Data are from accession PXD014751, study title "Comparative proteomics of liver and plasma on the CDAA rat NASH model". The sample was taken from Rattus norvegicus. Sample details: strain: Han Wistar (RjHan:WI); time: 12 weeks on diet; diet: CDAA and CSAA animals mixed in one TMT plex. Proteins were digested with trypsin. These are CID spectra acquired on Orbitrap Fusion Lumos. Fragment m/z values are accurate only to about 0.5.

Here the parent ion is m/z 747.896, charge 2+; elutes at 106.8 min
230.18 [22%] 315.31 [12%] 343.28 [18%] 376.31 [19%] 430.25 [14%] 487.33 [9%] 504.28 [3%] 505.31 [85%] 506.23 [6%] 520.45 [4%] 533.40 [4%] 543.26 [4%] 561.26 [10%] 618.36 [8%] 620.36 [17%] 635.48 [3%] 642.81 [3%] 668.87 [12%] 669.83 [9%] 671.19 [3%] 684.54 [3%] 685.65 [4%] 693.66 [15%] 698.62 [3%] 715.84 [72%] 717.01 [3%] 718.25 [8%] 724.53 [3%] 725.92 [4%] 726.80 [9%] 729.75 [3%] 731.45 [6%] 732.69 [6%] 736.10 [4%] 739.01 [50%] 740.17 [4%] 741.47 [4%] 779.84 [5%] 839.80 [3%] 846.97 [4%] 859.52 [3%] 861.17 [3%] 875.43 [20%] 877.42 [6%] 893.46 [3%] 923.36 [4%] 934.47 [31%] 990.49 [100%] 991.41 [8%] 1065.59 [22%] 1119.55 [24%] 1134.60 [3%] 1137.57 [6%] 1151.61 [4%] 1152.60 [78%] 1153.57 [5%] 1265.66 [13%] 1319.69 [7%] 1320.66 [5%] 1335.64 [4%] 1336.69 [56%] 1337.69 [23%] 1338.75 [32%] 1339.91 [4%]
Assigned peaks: b7+ at 990.49; y2+ at 505.31; y8+ at 1152.60; parent-H2O++ at 739.01; y6+ at 934.47; b8+ at 1119.55; y7+ at 1065.59; b6+ at 875.43; y1+ at 376.31; b1+ at 343.28; y3+ at 620.36; b2+ at 430.25; a1+ at 315.31; b3+ at 561.26; y2-H2O+ at 487.33; b7+ isotope at 991.41; b4+ at 618.36; y5+ at 877.42; y4-H2O+ at 731.45; y2+ isotope at 506.23; y8+ isotope at 1153.57; b3-H2O+ at 543.26; y8-H2O+ at 1134.60; y5-H2O+ at 859.52
Best hit: (+229.16)-ISMGQEDEK(+229.16) - 99%
Modified residues: a TMT 6/10/11-plex tag on the N-terminus and a TMT 6/10/11-plex tag on K9
Molecular formula: C57[13C]8H109N13[15N]2O22S
Calculated monoisotopic mass: 1493.7801 Da
Cleavages seen: 7 of 8
From protein: Ornithine transcarbamylase, mitochondrial (Otc, P00481)
Protein positions: 266-274
Species: Rattus norvegicus
Neutral mass: 1493.777 Da
Stretches of unproven order: Q5-E6